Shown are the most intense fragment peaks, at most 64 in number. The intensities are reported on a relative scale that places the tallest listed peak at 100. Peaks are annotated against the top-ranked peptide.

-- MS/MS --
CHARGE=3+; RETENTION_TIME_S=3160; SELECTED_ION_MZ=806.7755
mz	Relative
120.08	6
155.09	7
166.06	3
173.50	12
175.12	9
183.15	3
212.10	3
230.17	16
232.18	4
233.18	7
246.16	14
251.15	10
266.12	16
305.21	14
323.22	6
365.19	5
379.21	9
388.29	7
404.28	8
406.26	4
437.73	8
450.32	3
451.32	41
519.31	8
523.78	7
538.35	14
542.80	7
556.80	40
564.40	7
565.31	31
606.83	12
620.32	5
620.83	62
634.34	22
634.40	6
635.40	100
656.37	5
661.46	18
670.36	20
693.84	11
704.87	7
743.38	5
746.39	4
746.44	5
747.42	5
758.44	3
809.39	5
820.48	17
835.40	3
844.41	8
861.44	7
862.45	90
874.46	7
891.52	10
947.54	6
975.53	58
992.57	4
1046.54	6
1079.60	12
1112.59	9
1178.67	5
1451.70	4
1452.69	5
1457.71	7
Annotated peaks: [(451.32, "y1"), (538.35, "y2"), (635.40, "y3"), (820.48, "y5"), (891.52, "y6"), (992.57, "y7"), (1079.60, "y8"), (1178.67, "y9"), (404.28, "b1"), (519.31, "b2"), (634.34, "b3"), (747.42, "b4"), (862.45, "b5"), (975.53, "b6"), (1112.59, "b7"), (556.80, "b7(2+)"), (620.83, "b8(2+)"), (670.36, "b9(2+)"), (746.44, "y4-NH3"), (704.87, "b10-H2O(2+)"), (947.54, "a6"), (251.15, "int(IH)"), (266.12, "int(HQ)"), (365.19, "int(HQV)"), (379.21, "int(IHQ)"), (305.21, "tag ion")]
Best hit: [+304.2071]-VDDLDIHQVSTAGQPSK[+304.2071] (99%)
Modified residues: a TMTpro tag on the N-terminus and a TMTpro tag on K17
Chemical formula: C92[13C]14H174N24[15N]4O35
Calculated monoisotopic mass: 2417.3047 Da
Cleavages seen: 15 of 16
Source protein: Bridge-like lipid transfer protein family member 3A (Bltp3a, A0A8I5ZTR4)
Location: 468-484

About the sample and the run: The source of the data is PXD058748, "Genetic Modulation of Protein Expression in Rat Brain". The sample was obtained from Rattus norvegicus. The sample: material: whole brain. The protease used was trypsin. Instrument = Orbitrap Fusion; fragmentation = HCD.